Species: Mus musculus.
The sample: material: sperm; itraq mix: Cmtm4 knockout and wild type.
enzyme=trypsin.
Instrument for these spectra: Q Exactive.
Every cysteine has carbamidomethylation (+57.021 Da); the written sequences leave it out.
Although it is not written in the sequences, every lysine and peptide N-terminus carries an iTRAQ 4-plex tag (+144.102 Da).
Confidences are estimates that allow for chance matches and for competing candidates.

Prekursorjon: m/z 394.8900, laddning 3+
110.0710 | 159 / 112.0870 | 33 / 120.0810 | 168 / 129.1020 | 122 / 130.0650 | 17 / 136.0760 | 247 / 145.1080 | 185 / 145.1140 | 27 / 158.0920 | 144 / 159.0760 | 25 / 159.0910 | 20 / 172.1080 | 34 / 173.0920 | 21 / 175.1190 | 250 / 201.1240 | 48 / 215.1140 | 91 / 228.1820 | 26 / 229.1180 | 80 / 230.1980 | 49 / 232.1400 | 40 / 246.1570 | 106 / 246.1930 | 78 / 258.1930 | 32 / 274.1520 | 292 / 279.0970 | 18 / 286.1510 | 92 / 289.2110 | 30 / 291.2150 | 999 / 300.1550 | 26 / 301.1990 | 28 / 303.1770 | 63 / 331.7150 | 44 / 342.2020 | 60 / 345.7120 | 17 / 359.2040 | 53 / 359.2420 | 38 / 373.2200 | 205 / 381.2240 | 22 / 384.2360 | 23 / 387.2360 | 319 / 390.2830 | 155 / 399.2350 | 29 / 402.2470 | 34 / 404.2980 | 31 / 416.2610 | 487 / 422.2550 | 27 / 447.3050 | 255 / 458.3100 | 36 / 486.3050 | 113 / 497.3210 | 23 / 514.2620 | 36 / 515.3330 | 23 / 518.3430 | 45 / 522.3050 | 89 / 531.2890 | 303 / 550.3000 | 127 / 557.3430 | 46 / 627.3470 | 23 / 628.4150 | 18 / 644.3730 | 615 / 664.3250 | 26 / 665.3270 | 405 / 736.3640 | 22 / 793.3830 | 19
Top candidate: ELYDAGVK
Assignment confidence: 99%
Modified residues: only the fixed ones
Molecular formula: C48[13C]6H87N11[15N]2O16
Intensity explained: 45%
Backbone bonds with an ion: 7 of 7
Protein match: Annexin A2 (Anxa2, P07356)
Residues: 197-204
Taxon: Mus musculus
Precursor neutral mass: 1181.648 Da
Matched peaks: y1 +K at 291.2150, y2 +V at 390.2830, y3 +G at 447.3050, y4 +A at 518.3430, b1 +E at 274.1520, b2 +L at 387.2360, b3 +Y at 550.3000, b4 +D at 665.3270, b5 +A at 736.3640, b6 +G at 793.3830, a1 at 246.1570, a2 at 359.2420, a3 at 522.3050, int YD at 279.0970, imm Y at 136.0760, whole tag at 145.1080